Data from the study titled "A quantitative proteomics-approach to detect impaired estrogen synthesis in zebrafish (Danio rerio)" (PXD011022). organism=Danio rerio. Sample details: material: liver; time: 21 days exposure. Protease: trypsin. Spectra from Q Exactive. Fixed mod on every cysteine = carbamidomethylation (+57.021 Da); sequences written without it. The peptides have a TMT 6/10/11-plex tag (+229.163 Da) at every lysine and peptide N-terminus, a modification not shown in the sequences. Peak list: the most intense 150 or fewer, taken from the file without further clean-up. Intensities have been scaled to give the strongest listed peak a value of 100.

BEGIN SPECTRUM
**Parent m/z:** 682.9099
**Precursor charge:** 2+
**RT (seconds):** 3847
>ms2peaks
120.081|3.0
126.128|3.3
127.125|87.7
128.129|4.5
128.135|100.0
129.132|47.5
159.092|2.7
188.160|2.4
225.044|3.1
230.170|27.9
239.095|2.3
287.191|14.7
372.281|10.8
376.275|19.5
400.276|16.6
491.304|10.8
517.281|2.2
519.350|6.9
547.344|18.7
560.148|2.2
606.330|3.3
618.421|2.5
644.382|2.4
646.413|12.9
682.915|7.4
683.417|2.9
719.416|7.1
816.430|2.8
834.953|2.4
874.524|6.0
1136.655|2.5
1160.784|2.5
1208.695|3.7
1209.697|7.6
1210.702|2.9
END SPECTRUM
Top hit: GLFVIDDK (0.99)
Mods: only the fixed ones | Molecular formula: C58[13C]8H107N11[15N]2O17 | Mass error: -4.7 ppm | Intensity explained: 91% | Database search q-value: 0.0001
Marked peaks:
- imm(F), 120.081
- reporter, 126.128
- reporter, 127.125
- reporter, 128.129
- reporter, 128.135
- reporter, 129.132
- cleaved tag, 230.170
- b(1), 287.191
- a(2), 372.281
- y(1), 376.275
- b(2), 400.276
- y(2), 491.304
- a(3), 519.350
- b(3), 547.344
- y(3), 606.330
- a(4), 618.421
- b(4), 646.413
- precursor++, 682.915
- precursor++ iso1, 683.417
- y(4), 719.416
- b(6), 874.524